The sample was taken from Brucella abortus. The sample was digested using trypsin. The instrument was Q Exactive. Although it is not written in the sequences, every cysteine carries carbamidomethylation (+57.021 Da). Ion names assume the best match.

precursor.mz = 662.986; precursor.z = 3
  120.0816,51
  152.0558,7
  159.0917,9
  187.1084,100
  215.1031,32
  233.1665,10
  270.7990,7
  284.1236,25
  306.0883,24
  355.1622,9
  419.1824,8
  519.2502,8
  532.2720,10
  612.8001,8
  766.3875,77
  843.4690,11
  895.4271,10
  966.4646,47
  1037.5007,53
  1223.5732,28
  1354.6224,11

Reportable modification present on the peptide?
No modification to report.

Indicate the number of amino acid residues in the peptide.
17 residues long.

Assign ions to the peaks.
532.2720 y4; 766.3875 y6; 895.4271 y7; 966.4646 y8; 1037.5007 y9; 519.2502 y9++; 1223.5732 y10; 1354.6224 y11; 215.1031 b2; 284.1236 b3-H2O; 355.1622 b4-H2O; 187.1084 a2; 120.0816 imm(F); 159.0917 imm(W)

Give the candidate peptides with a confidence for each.
DVSAFLMWAAEPHLEDR (99%)

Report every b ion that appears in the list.
b2.

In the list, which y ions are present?
y4, y6, y7, y8, y9, y10 and y11.